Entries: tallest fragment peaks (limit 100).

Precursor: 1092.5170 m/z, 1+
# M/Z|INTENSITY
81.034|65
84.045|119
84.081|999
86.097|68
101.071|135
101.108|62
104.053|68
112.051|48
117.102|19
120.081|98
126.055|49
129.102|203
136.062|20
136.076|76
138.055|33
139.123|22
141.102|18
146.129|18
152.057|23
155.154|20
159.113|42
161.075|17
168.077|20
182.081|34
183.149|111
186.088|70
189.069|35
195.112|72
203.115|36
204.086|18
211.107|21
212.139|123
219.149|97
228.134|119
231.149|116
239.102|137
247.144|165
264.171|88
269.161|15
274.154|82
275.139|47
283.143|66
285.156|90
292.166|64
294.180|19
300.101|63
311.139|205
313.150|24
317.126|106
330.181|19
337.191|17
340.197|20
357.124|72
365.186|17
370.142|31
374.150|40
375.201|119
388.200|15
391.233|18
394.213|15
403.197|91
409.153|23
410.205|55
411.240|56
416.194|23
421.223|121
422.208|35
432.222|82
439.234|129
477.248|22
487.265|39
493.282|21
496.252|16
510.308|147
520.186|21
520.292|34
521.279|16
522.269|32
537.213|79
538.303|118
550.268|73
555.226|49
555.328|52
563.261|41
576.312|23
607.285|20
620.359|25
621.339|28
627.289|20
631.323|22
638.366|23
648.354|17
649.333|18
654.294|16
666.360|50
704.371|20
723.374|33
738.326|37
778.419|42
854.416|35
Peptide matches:
* KYFVQGMGY (99%)
Explained intensity: 41%
Backbone bonds with an ion: 7 of 8
Protein: Protein NDRG1 (NDRG1, Q92597)
Observed mass: 1091.510 Da
Assignments:
imm Q-NH3	84.045
imm K-NH3	84.081
imm Q	101.071
a1	101.108
imm M	104.053
imm F	120.081
imm Y	136.076
y1	182.081
y2	239.102
a2	264.171
b2	292.166
y3	370.142
y4-H2O	409.153
a3	411.240
b3	439.234
a4	510.308
b4-H2O	520.292
b4-NH3	521.279
b4	538.303
y5	555.226
a5	638.366
b5-H2O	648.354
b5-NH3	649.333
y6	654.294
b5	666.360
b6	723.374
b7	854.416

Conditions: The sample is from Homo sapiens. Conditions of this sample: material: kidney tumour tissue; clinical group: renal cell carcinoma; extract: HLA class I immunopeptides (W6/32 immunoprecipitation); fraction: 3. Was there a digestion step? No, the peptides were measured without protease treatment. The data come from Q Exactive HF.